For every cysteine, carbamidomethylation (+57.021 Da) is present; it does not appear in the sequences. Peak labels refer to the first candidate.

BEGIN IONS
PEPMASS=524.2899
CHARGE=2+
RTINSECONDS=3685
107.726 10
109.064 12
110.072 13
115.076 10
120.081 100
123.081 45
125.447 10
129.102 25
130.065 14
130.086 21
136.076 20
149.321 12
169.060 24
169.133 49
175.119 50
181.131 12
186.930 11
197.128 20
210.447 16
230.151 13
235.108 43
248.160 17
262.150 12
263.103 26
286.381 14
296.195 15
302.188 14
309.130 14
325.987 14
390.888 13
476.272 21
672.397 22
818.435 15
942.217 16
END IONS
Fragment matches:
120.081	immonium F
129.102	y1-H2O
130.086	y1-NH3
230.151	y2-H2O
235.108	a2
248.160	y2
263.103	b2
296.195	PVV internal
476.272	y4
672.397	y6
Ranked matches:
#1 FDIPVVETK	probable
Elemental formula: C49H78N10O15
Precursor mass error: +0.4 ppm
Bonds covered: 4 of 8
From protein: SAP domain-containing protein (PHATRDRAFT_48114, B7G614)
Location: 131-139
Taxon: Phaeodactylum tricornutum

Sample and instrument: Organism(s): Phaeodactylum tricornutum. Sample details: strain: Pt1 CCMP2561; material: cells; time: 7 days. The sample was digested using trypsin. The peptide ions were fragmented by HCD; the mass spectrometer was Q Exactive HF.